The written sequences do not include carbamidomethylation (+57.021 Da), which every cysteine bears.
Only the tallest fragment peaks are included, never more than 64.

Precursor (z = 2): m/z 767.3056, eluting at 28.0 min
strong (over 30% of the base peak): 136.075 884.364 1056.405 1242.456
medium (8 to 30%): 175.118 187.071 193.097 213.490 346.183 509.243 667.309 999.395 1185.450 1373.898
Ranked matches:
#1 AGYGEGDGCSAYGNR: 99%
Modifications: only the fixed ones; Chemical formula: C61H88N20O25S; Calculated monoisotopic mass: 1532.5950 Da; Error: +1.1 ppm; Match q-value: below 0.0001; Measured neutral mass: 1532.597 Da
Explained peaks: 136.075: immonium Y | 175.118: y1 | 187.071: int. GE | 346.183: y3 | 509.243: y4 | 667.309: y6 | 884.364: y8 | 999.395: y9 | 1056.405: y10 | 1185.450: y11 | 1242.456: y12

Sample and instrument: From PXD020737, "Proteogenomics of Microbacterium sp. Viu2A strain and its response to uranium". Organism of origin: Microbacterium sp. Experimental condition: strain: Viu2A. Digestion: trypsin. Spectra from Q Exactive HF.